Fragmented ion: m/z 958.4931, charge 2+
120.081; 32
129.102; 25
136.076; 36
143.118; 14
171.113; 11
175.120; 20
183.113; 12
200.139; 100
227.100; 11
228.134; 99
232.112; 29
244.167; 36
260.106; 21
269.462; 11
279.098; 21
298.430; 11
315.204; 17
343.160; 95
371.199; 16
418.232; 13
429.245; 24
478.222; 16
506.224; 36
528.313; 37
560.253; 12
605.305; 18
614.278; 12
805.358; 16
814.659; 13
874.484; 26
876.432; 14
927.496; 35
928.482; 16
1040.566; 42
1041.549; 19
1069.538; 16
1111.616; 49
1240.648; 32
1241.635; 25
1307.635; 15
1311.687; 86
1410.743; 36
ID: NIDYVAEAINDAVLNGPK, 0.99
Modified residues: none
Error: +1.5 ppm
Matched intensity: 67%
Backbone bonds with an ion: 10 of 17
Observed mass: 1914.972 Da
Order taken from the database: N1-I2, N10-V13, L14-G16, P17-K18
Matched peaks:
- y1-H2O, 129.102
- immonium Y, 136.076
- internal-VA-CO, 143.118
- internal-VA, 171.113
- a2, 200.139
- b2, 228.134
- y2, 244.167
- internal-DY, 279.098
- b3, 343.160
- b4, 506.224
- y5, 528.313
- b5, 605.305
- b7, 805.358
- y9, 927.496
- y10, 1040.566
- y11, 1111.616
- y12, 1240.648
- y13, 1311.687
- y14, 1410.743

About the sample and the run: Digestion enzyme: trypsin. Which instrument? Q Exactive HF.